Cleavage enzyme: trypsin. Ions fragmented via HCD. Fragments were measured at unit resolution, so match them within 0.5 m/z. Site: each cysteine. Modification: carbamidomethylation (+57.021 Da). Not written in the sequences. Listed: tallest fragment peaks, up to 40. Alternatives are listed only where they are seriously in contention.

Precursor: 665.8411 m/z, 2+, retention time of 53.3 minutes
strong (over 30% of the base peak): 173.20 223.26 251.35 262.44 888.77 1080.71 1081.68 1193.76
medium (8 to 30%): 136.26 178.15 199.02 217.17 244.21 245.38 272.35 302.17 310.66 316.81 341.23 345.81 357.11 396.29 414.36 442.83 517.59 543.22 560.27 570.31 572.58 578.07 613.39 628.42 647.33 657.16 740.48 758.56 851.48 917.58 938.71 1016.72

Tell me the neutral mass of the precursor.
1329.668 Da = 2 × (m/z − 1.00728).

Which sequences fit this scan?
HIYAQIIDDSR, almost certain, 99%

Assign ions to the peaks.
mz,ion
262.44,y(2)
917.58,y(8)
1080.71,y(9)
1193.76,y(10)
251.35,b(2)
414.36,b(3)
613.39,b(5)
244.21,y(2)-H2O
396.29,b(3)-H2O
223.26,a(2)
657.16,precursor-H2O^2
136.26,Y immonium
1081.68,y(9) M+1

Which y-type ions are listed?
y2, y8, y9 and y10.

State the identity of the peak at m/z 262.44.
The peak at m/z 262.44 is assigned to y(2), which represents the last 2 residues (SR), charge 1+.